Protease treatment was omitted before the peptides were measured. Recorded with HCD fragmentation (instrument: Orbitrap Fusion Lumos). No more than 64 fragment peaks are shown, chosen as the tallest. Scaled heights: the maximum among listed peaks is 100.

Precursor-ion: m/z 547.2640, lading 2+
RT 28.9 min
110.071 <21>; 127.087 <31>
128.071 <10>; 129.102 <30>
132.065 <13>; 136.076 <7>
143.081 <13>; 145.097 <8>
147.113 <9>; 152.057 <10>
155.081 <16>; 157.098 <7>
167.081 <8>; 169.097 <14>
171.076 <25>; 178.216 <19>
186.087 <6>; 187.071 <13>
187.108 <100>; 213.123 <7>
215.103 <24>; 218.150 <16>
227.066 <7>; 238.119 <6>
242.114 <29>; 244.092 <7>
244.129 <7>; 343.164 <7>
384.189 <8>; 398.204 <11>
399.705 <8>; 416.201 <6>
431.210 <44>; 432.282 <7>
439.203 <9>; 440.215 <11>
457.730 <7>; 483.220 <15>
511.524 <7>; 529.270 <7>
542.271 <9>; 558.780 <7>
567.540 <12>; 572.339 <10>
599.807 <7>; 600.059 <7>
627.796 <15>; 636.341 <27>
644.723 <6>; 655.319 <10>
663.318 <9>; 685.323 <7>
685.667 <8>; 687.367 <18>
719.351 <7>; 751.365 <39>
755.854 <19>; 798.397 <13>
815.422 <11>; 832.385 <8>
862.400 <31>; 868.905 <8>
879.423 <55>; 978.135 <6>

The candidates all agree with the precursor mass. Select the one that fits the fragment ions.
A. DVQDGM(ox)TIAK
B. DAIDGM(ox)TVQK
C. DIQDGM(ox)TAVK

The answer is A. Match counts for b and y ions: 9 for A, 2 for B and 1 for C.

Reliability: 99%
Annotated peaks: 129.102 -> y1-H2O, 147.113 -> y1, 187.108 -> a2, 215.103 -> b2, 218.150 -> y2, 343.164 -> b3, 431.210 -> y8-H2O++, 432.282 -> y4, 440.215 -> y8++, 572.339 -> y6-CH4SO, 636.341 -> y6, 687.367 -> y7-CH4SO, 751.365 -> y7, 815.422 -> y8-CH4SO, 862.400 -> y8-NH3, 879.423 -> y8